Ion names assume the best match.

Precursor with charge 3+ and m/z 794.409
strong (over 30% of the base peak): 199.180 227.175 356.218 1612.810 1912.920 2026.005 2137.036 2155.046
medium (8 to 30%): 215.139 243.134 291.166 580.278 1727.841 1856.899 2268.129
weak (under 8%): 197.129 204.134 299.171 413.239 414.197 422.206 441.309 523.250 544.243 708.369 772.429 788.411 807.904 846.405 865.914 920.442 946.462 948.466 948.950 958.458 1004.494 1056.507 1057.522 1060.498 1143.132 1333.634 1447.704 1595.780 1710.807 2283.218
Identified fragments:
1912.920 → y(18)
2155.046 → y(20)
199.180 → a(2)
2026.005 → y(19)
227.175 → b(2)
356.218 → b(3)
1612.810 → y(15)
2137.036 → y(20)-H2O
1727.841 → y(16)
2268.129 → y(21)
243.134 → internal LE
215.139 → internal LE-CO
580.278 → y(6)
291.166 → y(3)
1710.807 → y(16)-NH3
1004.494 → y(19)-H2O++
299.171 → internal IGQ
523.250 → y(5)
708.369 → y(7)
204.134 → y(2)
1595.780 → y(15)-NH3
422.206 → y(4)
413.239 → internal LEIG
788.411 → precursor-H2O+++
414.197 → internal IGQN[+0.9840]
1056.507 → y(10)
Best match: ILEIGQN[+0.9840]GIRTEFSNKGTMSGK
Estimated confidence: 95%
Molecular formula: C101H169N29O35S; Monoisotopic mass: 2380.2057 Da; Share of listed intensity explained: 91%; Source protein: Uncharacterized protein (NVIE_026960, A0A060HND6); Organism: Nitrososphaera viennensis; Neutral mass: 2380.205 Da; Order not shown by the fragments: G5-Q6, G8-E12, F13-N15, G21-K22

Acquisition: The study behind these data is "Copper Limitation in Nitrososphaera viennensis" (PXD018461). Origin (species): Nitrososphaera viennensis EN76. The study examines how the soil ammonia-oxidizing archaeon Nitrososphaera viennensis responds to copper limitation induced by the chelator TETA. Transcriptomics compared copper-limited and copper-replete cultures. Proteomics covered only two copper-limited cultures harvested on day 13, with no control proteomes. Sample conditions: strain: EN76; material: cells; treatment: copper limitation (TETA chelator); time: 13 days; extract: TRIzol protein extract. Protein cleavage by trypsin. MS/MS acquired on Q Exactive Plus. Fragment m/z values are singly charged equivalents where a charge could be assigned, and as recorded otherwise.